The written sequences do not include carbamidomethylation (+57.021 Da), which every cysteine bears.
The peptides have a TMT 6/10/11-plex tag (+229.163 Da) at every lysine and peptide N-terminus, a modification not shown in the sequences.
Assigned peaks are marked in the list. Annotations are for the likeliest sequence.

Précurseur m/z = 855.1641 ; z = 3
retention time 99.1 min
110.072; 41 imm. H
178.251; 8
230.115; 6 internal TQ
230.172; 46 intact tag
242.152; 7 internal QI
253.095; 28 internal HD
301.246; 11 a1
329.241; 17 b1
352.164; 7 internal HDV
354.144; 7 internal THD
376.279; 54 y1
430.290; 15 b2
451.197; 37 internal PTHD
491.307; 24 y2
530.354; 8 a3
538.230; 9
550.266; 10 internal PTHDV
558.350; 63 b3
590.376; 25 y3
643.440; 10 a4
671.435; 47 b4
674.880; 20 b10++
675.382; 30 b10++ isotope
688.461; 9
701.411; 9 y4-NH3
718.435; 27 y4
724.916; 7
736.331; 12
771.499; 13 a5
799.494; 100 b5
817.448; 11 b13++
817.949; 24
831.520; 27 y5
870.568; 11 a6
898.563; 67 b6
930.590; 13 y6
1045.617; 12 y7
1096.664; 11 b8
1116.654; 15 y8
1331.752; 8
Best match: VTQIQVPTHDVADVLQVDK, secure, 99%
Mods: only the fixed ones | Molecular formula: C108[13C]8H193N27[15N]2O35 | Precursor error: +11.0 ppm | Bonds covered: 16 of 18 | Taxon: Desulfitobacterium hafniense | Peptide ends: one end was not made by the enzyme | Order not shown by the fragments: P7-T8, H9-D10

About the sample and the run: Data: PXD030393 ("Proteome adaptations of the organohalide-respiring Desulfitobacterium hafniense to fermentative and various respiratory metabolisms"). Sample source (organism): Desulfitobacterium hafniense DCB-2. The sample: strain: DCB-2; material: cells; extract: OFF-Gel peptide fraction; fraction: 02. Proteolysis: trypsin. Instrument used: Orbitrap Fusion Lumos. Fragmentation used: HCD.